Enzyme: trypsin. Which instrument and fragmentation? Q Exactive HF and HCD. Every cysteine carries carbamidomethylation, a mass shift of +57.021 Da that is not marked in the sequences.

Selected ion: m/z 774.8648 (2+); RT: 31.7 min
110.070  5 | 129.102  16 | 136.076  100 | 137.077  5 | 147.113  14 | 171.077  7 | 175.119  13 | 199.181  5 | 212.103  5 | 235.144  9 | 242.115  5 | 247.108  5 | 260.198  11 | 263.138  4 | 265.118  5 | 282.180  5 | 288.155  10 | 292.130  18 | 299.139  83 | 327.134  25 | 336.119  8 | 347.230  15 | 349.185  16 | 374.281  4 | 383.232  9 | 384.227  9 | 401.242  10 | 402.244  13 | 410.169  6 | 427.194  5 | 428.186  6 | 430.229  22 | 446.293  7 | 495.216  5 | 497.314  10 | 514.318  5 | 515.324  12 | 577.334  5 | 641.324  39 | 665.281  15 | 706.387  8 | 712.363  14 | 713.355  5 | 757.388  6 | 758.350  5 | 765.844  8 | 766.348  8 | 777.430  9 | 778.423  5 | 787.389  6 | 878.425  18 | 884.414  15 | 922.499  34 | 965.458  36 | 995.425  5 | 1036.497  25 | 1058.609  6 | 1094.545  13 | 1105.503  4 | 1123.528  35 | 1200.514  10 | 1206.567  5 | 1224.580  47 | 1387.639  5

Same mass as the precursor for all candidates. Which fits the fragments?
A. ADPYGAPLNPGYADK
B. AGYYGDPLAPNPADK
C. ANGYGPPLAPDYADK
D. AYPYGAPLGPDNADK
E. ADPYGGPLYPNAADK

AGYYGDPLAPNPADK, option B. Ion types: b and y; matched: 1 for A, 7 for B, 1 for C, 2 for D and 1 for E.

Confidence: almost certain, 99%
Assigned peaks: 147.113 = y1 +K, 430.229 = y4 +PAD, 641.324 = y6 +PN, 712.363 = y7 +A, 922.499 = y9 +PL, 1094.545 = y11 +GD, 292.130 = b3 +AGY, 129.102 = y1-18, 282.180 = internal PLA, 336.119 = internal YGD, 495.216 = internal PNPAD, 136.076 = imm(Y), 137.077 = imm(Y) iso1
Likely co-fragmented peptide: YYTSASGDEMVSLK (2+, m/z 775.85): 260.198 = y2, 327.134 = b2, 347.230 = y3, 577.334 = y5, 878.425 = y8, 965.458 = y9, 1036.497 = y10, 1123.528 = y11, 1224.580 = y12, 1387.639 = y13